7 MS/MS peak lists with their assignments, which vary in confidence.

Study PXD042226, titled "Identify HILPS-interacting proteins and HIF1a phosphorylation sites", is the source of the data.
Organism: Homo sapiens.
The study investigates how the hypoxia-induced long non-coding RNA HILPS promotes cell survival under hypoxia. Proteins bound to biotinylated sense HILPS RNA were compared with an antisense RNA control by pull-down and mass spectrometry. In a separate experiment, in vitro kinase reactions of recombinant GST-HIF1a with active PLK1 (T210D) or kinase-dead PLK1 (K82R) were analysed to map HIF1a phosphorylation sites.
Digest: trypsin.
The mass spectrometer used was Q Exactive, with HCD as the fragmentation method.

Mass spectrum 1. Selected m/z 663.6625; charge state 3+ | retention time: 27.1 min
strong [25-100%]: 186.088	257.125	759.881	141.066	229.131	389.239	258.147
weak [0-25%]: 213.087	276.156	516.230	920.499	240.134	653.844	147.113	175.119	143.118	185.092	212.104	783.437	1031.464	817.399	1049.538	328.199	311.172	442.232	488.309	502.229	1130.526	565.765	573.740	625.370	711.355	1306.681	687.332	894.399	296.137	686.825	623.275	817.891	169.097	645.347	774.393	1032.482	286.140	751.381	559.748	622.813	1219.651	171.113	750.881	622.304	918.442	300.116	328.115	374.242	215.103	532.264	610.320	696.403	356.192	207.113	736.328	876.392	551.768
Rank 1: GGAAVDPDSGLEHSAHVLEK
Reliability: 0.99
Modifications: none
Species: Homo sapiens
Observed mass: 1987.966 Da
What each peak is: 143.12: internal AV-CO | 147.11: y1 | 171.11: internal AV | 185.09: internal DP-CO | 186.09: b3 | 213.09: internal DP | 215.10: internal VD | 229.13: a4 | 257.13: b4 | 258.15: y2-H2O | 276.16: y2 | 286.14: internal AVD | 296.14: internal HSA | 328.12: internal DPD | 328.20: a5 | 356.19: b5 | 389.24: y3 | 488.31: y4 | 610.32: y11 2+ | 625.37: y5 | 653.84: y12 2+ | 696.40: y6 | 711.36: y13 2+ | 750.88: y14-H2O 2+ | 751.38: y14-H2O 2+ isotope | 759.88: y14 2+ | 783.44: y7 | 817.40: y15 2+ | 920.50: y8 | 1049.54: y9 | 1219.65: y11 | 1306.68: y12

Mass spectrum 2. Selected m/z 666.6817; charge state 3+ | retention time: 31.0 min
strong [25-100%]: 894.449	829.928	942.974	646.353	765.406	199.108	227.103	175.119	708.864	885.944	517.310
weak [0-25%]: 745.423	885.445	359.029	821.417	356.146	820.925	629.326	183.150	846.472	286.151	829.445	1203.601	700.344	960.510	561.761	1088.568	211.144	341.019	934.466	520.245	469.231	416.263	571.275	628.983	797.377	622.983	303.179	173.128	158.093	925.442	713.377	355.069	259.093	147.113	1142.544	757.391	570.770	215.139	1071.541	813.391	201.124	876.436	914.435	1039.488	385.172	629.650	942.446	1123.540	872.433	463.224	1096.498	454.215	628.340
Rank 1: LPEELGRDQNTVETLQR
Reliability: 0.99
Modifications: none
Species: Homo sapiens
Observed mass: 1997.023 Da
What each peak is: 158.09: y1-NH3 | 173.13: internal TV-CO | 175.12: y1 | 183.15: a2 | 199.11: internal PE-CO | 201.12: internal TV | 211.14: b2 | 215.14: internal TL | 227.10: internal PE | 259.09: internal EE | 286.15: y2-NH3 | 303.18: y2 | 356.15: internal PEE | 416.26: y3 | 469.23: b4 | 517.31: y4 | 628.34: y5-H2O | 628.98: y16 3+ | 629.33: y5-NH3 | 646.35: y5 | 700.34: y12-NH3 2+ | 708.86: y12 2+ | 745.42: y6 | 765.41: y13 2+ | 820.93: y14-H2O 2+ | 821.42: y14-NH3 2+ | 829.45: y7-NH3 | 829.93: y14 2+ | 846.47: y7 | 885.45: y15-H2O 2+ | 885.94: y15-NH3 2+ | 894.45: y15 2+ | 934.47: y16-NH3 2+ | 942.97: y16 2+ | 960.51: y8 | 1071.54: y9-NH3 | 1088.57: y9 | 1203.60: y10

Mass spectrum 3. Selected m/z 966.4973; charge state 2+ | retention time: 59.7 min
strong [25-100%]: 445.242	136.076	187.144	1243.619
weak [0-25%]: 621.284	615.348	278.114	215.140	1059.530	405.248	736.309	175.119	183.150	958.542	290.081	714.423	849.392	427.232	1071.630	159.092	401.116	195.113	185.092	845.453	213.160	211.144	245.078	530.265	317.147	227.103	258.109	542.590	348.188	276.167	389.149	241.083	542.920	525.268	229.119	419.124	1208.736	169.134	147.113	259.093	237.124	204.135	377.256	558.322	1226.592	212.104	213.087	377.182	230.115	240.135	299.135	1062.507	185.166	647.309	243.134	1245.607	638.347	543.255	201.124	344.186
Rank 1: TIEEC[+57.0215]EVILMVGLPGSGK
Reliability: 0.99
Modifications: carbamidomethylation on C5
Species: Homo sapiens
Observed mass: 1930.980 Da
What each peak is: 147.11: y1 | 187.14: a2 | 204.14: y2 | 215.14: b2 | 299.14: internal PGSG | 344.19: b3 | 348.19: y4 | 389.15: internal C[+57.0215]EV | 401.12: internal EEC[+57.0215]-H2O | 419.12: internal EEC[+57.0215] | 427.23: y5-H2O | 445.24: y5 | 558.32: y6 | 615.35: y7 | 714.42: y8 | 845.45: y9 | 958.54: y10 | 1071.63: y11

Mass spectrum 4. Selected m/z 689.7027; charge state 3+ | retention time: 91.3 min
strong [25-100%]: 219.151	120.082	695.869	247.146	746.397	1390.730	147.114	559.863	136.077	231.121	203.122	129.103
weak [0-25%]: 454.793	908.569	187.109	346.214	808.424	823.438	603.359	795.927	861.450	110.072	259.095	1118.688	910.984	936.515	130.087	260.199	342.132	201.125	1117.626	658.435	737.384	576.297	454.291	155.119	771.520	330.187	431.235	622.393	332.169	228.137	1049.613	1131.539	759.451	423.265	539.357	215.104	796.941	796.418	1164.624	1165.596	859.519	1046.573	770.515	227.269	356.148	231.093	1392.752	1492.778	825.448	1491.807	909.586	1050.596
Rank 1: FVVMVTPEDLKANAEYIK
Reliability: 0.99
Modifications: none
Observed mass: 2066.086 Da
What each peak is: 120.08: imm F | 129.10: y1-H2O | 130.09: y1-NH3 | 136.08: imm Y | 147.11: y1 | 201.13: internal VT | 219.15: a2 | 247.15: b2 | 260.20: y2 | 330.19: internal VVM | 342.13: internal PED | 346.21: b3 | 423.27: y3 | 431.24: internal VMVT | 695.87: y12 2+ | 737.38: y6 | 746.40: y13 2+ | 795.93: y14 2+ | 808.42: y7 | 861.45: y15 2+ | 910.98: y16 2+ | 936.52: y8 | 1049.61: y9 | 1164.62: y10 | 1390.73: y12

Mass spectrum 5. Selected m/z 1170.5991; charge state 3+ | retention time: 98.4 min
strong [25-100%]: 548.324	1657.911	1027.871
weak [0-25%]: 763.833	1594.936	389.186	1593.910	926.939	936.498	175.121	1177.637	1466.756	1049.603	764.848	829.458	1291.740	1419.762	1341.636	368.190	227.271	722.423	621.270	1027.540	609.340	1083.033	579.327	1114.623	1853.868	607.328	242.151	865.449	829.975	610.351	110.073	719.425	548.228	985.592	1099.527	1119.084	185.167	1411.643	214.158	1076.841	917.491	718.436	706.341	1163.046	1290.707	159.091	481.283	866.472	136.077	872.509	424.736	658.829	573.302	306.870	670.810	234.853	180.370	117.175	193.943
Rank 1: LQVEHPC[+57.0215]TEM[+15.9949]VADVNLPAAQLQIAM[+15.9949]GIPLYR
Reliability: 0.90
Modifications: carbamidomethylation on C7, oxidation on M10 and oxidation on M25
Species: Homo sapiens
Observed mass: 3508.775 Da
What each peak is: 110.07: imm H | 136.08: imm Y | 175.12: y1 | 214.16: a2 | 242.15: b2 | 389.19: internal IAM[+15.9949]G | 548.32: y4 | 579.33: a5 | 607.33: b5 | 609.34: internal PAAQLQ | 621.27: b10 2+ | 670.81: b11 2+ | 718.44: y6 | 763.83: b13 2+ | 829.46: y15 2+ | 865.45: y7 | 926.94: b16 2+ | 936.50: y8 | 985.59: y9-CH4SO | 1177.64: y10 | 1290.71: y11 | 1411.64: b12 | 1593.91: y15-CH4SO | 1657.91: y15

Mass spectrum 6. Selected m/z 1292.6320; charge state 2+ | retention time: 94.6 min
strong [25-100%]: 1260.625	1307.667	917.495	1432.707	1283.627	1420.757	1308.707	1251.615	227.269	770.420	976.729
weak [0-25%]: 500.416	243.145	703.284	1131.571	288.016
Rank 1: EENKSDM[+15.9949]NTVLNYIFSHAQVTK
Reliability: 0.60
Runners-up: other, 0.40
Observed mass: 2583.249 Da
What each peak is: 243.15: internal NK | 703.28: b6 | 770.42: y7 | 917.50: y8 | 1260.63: prec-CH4SO 2+ | 1283.63: prec-H2O 2+ | 1307.67: y11 | 1420.76: y12

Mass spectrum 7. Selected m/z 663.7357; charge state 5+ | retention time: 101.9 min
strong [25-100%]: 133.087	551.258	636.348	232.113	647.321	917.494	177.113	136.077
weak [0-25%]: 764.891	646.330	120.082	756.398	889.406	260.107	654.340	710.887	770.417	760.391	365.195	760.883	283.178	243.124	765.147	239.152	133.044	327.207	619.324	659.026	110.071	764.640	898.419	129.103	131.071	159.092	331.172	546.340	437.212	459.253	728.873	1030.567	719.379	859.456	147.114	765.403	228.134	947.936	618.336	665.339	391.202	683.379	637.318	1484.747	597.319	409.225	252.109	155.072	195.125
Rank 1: C[+57.0215]VFALREENKSDMNTVLNYIFSHAQVTK
Reliability: 0.90
Modifications: carbamidomethylation on C1
Species: Homo sapiens
Observed mass: 3313.642 Da
What each peak is: 110.07: imm H | 120.08: imm F | 129.10: y1-H2O | 133.04: a1 | 136.08: imm Y | 147.11: y1 | 228.13: internal LN | 232.11: a2 | 260.11: b2 | 365.20: b6-H2O 2+ | 459.25: y8 2+ | 551.26: b9-H2O 2+ | 597.32: y10 2+ | 654.34: y11 2+ | 683.38: y6 | 710.89: y12 2+ | 770.42: y7 | 859.46: y15-NH3 2+ | 889.41: b15-H2O 2+ | 898.42: b15 2+ | 917.49: y8 | 947.94: b16 2+ | 1030.57: y9